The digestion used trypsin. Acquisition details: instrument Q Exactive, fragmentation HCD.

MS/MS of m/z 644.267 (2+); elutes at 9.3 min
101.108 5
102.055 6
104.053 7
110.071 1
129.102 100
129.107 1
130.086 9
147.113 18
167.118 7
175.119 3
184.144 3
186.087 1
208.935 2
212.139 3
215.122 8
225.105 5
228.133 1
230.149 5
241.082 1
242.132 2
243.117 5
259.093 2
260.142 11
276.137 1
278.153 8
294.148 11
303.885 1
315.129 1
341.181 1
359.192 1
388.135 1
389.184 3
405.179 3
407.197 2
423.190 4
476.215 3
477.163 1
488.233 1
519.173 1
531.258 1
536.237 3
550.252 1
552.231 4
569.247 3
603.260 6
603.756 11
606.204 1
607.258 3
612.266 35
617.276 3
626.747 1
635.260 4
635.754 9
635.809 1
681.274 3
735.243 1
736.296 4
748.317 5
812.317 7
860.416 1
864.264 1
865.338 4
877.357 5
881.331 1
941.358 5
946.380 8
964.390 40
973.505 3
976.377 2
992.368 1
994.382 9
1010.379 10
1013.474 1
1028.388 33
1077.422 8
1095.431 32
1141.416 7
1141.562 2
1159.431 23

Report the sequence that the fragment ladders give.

The precursor appears at m/z 644.267 with charge 2+; its neutral mass is 1286.519 Da.

We read the y series from the C-terminus, starting from water plus a proton (19.018):
y1 147.113: +128.095 = K
y2 294.148: +147.035 = M(+15.99)
y3 423.190: +129.042 = E
y4 552.231: +129.041 = E
y5 681.274: +129.043 = E
y6 812.317: +131.043 = M
y7 941.358: +129.041 = E
y8 1028.388: +87.030 = S
y9 1159.431: +131.043 = M
Delta mass, final y ion to intact peptide (MH+): 128.10 = K

Starting from a proton (1.007), the b series reads from the N-terminus:
b2 260.142: +259.135 = a gap (could be K + M, in either order)
b4 476.215: +216.073 = a gap (could be D + T, or E + S, in either order)
b5 607.258: +131.043 = M
b6 736.296: +129.038 = E
b7 865.338: +129.042 = E
b8 994.382: +129.044 = E
b9 1141.416: +147.034 = M(+15.99)
Step from the last b ion to MH+ less water: 128.10 = K

This spectrum was matched to KMSEMEEEM[Oxidation]K, which has a computed mass of 1286.519 Da.

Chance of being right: 99%
Fragment matches: 101.108 is a1; 102.055 is immonium E; 104.053 is immonium M; 129.102 is y1-H2O; 130.086 is y1-NH3; 147.113 is y1; 230.149 is y2-CH4SO; 242.132 is b2-H2O; 243.117 is b2-NH3; 260.142 is b2; 276.137 is y2-H2O; 294.148 is y2; 359.192 is y3-CH4SO; 388.135 is int EEE; 405.179 is y3-H2O; 423.190 is y3; 476.215 is b4; 477.163 is int SEME; 488.233 is y4-CH4SO; 519.173 is int EMEE; 552.231 is y4; 607.258 is b5; 612.266 is precursor-CH4SO(2+); 617.276 is y5-CH4SO; 635.260 is precursor-H2O(2+); 635.754 is precursor-NH3(2+); 681.274 is y5; 736.296 is b6; 748.317 is y6-CH4SO; 812.317 is y6; 865.338 is b7; 877.357 is y7-CH4SO; 941.358 is y7; 964.390 is y8-CH4SO; 976.377 is b8-H2O; 994.382 is b8; 1010.379 is y8-H2O; 1028.388 is y8; 1077.422 is b9-CH4SO; 1095.431 is y9-CH4SO; 1141.416 is b9; 1159.431 is y9